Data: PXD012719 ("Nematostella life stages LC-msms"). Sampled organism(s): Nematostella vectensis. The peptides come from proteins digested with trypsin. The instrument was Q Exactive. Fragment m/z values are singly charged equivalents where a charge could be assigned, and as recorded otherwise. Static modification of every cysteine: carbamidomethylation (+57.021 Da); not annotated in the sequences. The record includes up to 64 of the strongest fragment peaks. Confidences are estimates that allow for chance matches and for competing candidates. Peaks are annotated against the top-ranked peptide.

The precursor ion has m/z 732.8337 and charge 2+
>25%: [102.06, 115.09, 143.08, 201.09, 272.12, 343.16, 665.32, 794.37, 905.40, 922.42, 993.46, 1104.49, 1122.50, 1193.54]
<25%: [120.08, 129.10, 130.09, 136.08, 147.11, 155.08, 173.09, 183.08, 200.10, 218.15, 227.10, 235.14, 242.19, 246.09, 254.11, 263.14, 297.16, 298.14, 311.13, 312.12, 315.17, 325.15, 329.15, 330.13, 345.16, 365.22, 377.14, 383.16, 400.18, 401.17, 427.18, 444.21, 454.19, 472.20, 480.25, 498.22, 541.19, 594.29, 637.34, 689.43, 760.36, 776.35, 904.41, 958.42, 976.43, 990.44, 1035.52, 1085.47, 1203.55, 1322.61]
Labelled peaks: 147.11 y1, 218.15 y2, 365.22 y3, 480.25 y4, 594.29 y5, 665.32 y6, 794.37 y7, 922.42 y8, 993.46 y9, 1122.50 y10, 1193.54 y11, 143.08 b2, 272.12 b3, 343.16 b4, 472.20 b5, 129.10 y1-H2O, 130.09 y1-NH3, 776.35 y7-H2O, 904.41 y8-H2O, 905.40 y8-NH3, 976.43 y9-NH3, 1104.49 y10-H2O, 254.11 b3-H2O, 325.15 b4-H2O, 454.19 b5-H2O, 115.09 a2, 315.17 a4, 444.21 a5, 173.09 int. AE-CO, 183.08 int. AE-H2O, 200.10 int. AQ, 201.09 int. AE, 311.13 int. EAQ-H2O, 312.12 int. EAE-H2O, 329.15 int. EAQ, 330.13 int. EAE, 377.14 int. NDF, 400.18 int. AEAQ, 401.17 int. AEAE, 102.06 immonium E, 120.08 immonium F
Match: AAEAEAQEANDFAK (prob. 99%)
Modified residues: none
Monoisotopic mass: 1463.6529 Da
Intensity explained: 82%
Cleavages seen: 12 of 13
Protein's organism: Nematostella vectensis
Precursor neutral mass: 1463.653 Da
Residues whose order the peaks leave open: none